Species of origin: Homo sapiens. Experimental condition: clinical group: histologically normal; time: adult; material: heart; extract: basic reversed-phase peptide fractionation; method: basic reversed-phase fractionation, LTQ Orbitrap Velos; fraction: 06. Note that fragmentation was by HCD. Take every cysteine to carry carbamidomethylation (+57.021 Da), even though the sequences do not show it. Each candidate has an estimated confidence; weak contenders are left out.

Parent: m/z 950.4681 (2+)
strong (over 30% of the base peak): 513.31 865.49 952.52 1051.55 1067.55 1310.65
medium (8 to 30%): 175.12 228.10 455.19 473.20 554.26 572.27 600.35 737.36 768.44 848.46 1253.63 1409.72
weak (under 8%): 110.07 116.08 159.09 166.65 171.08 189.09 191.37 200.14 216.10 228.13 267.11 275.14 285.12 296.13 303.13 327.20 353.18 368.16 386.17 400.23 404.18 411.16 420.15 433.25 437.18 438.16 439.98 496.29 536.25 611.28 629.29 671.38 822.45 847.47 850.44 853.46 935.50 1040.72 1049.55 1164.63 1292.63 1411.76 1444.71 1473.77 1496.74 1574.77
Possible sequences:
1) STGGTSVGWDSPPASPLQR	0.99
Modified residues: none | Molecular formula: C81H126N24O29 | Monoisotopic mass: 1898.9123 Da | Precursor error: +4.9 ppm | Species: Homo sapiens | Precursor neutral mass: 1898.922 Da | Order not shown by the fragments: S1-T2, P16-Q18
Ions assigned: 159.09 immonium W; 171.08 b2-H2O; 175.12 y1; 189.09 b2; 216.10 internal-TGG; 228.10 b3-H2O; 275.14 a4; 285.12 b4-H2O; 303.13 b4; 353.18 internal-SPPA; 386.17 b5-H2O; 404.18 b5; 473.20 b6-H2O; 496.29 y4-NH3; 513.31 y4; 572.27 b7-H2O; 600.35 y5; 629.29 b8-H2O; 671.38 y6; 768.44 y7; 847.47 y8-H2O; 848.46 y8-NH3; 865.49 y8; 935.50 y9-NH3; 952.52 y9; 1049.55 y10-H2O; 1067.55 y10; 1253.63 y11; 1292.63 y12-H2O; 1310.65 y12; 1409.72 y13; 1496.74 y14